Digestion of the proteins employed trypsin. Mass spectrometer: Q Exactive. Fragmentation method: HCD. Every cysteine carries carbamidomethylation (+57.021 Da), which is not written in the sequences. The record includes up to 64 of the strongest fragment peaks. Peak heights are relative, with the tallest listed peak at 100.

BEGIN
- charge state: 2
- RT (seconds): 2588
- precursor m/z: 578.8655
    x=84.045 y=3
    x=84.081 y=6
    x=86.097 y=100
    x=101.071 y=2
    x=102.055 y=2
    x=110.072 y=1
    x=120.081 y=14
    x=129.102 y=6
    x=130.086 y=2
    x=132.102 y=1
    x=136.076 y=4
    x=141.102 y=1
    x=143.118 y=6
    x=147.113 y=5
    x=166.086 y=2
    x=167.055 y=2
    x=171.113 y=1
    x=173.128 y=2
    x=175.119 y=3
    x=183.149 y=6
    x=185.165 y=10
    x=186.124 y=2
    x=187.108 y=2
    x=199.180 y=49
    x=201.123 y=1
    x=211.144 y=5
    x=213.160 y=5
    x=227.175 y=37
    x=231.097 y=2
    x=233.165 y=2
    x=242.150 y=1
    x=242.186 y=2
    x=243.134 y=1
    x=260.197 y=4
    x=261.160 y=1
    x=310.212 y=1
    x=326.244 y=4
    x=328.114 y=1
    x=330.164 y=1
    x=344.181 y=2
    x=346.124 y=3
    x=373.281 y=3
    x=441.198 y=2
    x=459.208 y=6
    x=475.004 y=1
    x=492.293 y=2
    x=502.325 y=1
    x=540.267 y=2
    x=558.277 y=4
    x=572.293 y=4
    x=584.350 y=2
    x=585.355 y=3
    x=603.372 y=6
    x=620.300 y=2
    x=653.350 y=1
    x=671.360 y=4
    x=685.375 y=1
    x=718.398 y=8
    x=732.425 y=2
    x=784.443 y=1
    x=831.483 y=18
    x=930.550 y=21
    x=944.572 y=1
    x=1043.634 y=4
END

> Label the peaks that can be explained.
147.113 → y1
260.197 → y2
373.281 → y3
502.325 → y4
603.372 → y5
718.398 → y6
831.483 → y7
930.550 → y8
1043.634 → y9
227.175 → b2
326.244 → b3
784.443 → b7
129.102 → y1-H2O
130.086 → y1-NH3
242.186 → y2-H2O
585.355 → y5-H2O
199.180 → a2
185.165 → int LV-CO
213.160 → int LV
231.097 → int TE
243.134 → int EI
328.114 → int DTE-H2O
330.164 → int LDT
344.181 → int TEI
346.124 → int DTE
459.208 → int LDTE
84.045 → imm. E-H2O
84.081 → imm. K-NH3
86.097 → imm. L/I
102.055 → imm. E

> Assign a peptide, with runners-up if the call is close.
ILVLDTEILK (prob. 99%)

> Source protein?
Glycerol-1-phosphate dehydrogenase [NAD(P)+] (egsA1, L7VPB8, Thermoclostridium stercorarium), residues 168 to 177.

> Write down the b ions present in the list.
b2, b3 and b7.